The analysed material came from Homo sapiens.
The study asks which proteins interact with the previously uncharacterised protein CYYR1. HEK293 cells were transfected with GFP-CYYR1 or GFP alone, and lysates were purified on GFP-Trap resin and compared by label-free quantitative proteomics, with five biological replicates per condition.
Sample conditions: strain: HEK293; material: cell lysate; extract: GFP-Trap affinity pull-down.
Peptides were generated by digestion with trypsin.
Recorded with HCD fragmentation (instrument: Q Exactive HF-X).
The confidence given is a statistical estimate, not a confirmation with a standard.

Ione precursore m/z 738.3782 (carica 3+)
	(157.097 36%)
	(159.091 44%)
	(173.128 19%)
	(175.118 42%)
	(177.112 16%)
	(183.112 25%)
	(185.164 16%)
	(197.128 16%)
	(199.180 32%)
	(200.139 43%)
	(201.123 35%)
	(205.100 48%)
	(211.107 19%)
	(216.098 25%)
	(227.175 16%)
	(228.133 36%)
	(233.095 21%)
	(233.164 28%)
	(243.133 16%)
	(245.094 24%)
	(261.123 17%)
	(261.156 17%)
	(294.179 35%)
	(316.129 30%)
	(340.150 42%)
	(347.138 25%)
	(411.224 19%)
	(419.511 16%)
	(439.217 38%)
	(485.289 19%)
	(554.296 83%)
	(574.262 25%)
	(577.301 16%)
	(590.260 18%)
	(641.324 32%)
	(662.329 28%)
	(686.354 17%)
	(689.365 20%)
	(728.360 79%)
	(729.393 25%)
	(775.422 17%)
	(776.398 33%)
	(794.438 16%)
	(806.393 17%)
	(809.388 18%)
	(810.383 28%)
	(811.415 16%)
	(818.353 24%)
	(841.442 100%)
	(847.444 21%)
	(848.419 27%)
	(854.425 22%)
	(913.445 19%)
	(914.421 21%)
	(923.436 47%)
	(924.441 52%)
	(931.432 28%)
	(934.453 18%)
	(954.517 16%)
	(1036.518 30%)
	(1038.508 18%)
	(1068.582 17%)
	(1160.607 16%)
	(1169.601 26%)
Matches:
- TMNLNPM(ox)ILTNILSSPYFK - 0.90
Molecular formula: C100H161N23O29S2; Explained intensity: 33%; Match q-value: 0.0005; Protein match: Pre-mRNA-splicing factor 38B (PRPF38B, Q5VTL8); Protein positions: 55-73; Protein's organism: Homo sapiens; Order taken from the database: T1-M2, L4-N5, P6-M7, P16-Y17, F18-K19
Labelled peaks: 205.100 [a2] | 233.095 [b2] | 294.179 [y2] | 347.138 [b3] | 554.296 [y4] | 574.262 [b5] | 641.324 [y5] | 686.354 [PM(ox)ILTN internal] | 728.360 [y6] | 818.353 [b7] | 841.442 [y7] | 914.421 [b8-NH3] | 931.432 [b8] | 954.517 [y8] | 1068.582 [y9] | 1169.601 [y10]